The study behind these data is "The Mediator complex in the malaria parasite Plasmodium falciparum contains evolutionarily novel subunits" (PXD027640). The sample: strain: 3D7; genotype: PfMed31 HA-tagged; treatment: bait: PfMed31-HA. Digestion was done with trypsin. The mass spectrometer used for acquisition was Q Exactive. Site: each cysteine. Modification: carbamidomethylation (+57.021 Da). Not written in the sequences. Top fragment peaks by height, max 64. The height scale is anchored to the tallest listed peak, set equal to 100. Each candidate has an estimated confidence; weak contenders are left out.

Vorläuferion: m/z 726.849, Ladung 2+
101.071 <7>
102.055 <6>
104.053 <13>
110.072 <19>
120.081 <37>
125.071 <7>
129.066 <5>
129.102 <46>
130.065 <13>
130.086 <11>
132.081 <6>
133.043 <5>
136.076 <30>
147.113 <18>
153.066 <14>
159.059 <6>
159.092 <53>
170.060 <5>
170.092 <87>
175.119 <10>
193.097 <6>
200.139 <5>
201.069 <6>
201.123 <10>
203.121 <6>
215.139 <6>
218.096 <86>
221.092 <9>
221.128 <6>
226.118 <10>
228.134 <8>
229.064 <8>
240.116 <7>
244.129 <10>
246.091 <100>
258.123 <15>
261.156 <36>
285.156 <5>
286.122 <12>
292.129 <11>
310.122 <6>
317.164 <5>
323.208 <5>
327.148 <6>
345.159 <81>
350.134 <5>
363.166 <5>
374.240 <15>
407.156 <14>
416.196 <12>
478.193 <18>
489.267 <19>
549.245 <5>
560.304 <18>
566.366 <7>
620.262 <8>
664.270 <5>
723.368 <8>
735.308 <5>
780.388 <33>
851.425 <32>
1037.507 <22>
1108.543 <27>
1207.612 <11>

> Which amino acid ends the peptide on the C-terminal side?
K (lysine).

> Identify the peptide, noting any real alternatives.
  NMVAWAGYADINK [0.99]

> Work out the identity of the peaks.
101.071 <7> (internal AG-28)
102.055 <6> (?)
104.053 <13> (imm. M)
110.072 <19> (?)
120.081 <37> (?)
125.071 <7> (?)
129.066 <5> (internal AG)
129.102 <46> (y1-18)
130.065 <13> (?)
130.086 <11> (y1-17)
132.081 <6> (?)
133.043 <5> (?)
136.076 <30> (imm. Y)
147.113 <18> (y1)
153.066 <14> (?)
159.059 <6> (?)
159.092 <53> (imm. W)
170.060 <5> (?)
170.092 <87> (?)
175.119 <10> (?)
193.097 <6> (internal GY-28)
200.139 <5> (internal IN-28)
201.069 <6> (?)
201.123 <10> (?)
203.121 <6> (?)
215.139 <6> (?)
218.096 <86> (a2)
221.092 <9> (internal GY)
221.128 <6> (?)
226.118 <10> (?)
228.134 <8> (internal IN)
229.064 <8> (b2-17)
240.116 <7> (?)
244.129 <10> (y2-17)
246.091 <100> (b2)
258.123 <15> (internal AW)
261.156 <36> (y2)
285.156 <5> (?)
286.122 <12> (?)
292.129 <11> (internal AGY)
310.122 <6> (?)
317.164 <5> (a3)
323.208 <5> (?)
327.148 <6> (b3-18)
345.159 <81> (b3)
350.134 <5> (internal YAD)
363.166 <5> (internal AGYA)
374.240 <15> (y3)
407.156 <14> (internal GYAD)
416.196 <12> (b4)
478.193 <18> (?)
489.267 <19> (y4)
549.245 <5> (?)
560.304 <18> (y5)
566.366 <7> (?)
620.262 <8> (?)
664.270 <5> (?)
723.368 <8> (y6)
735.308 <5> (?)
780.388 <33> (y7)
851.425 <32> (y8)
1037.507 <22> (y9)
1108.543 <27> (y10)
1207.612 <11> (y11)

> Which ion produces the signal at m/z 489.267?
m/z 489.267 is y4: the last 4 residues (DINK), charge 1+.

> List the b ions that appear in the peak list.
b2, b3 and b4.

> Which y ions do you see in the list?
y1, y2, y3, y4, y5, y6, y7, y8, y9, y10 and y11.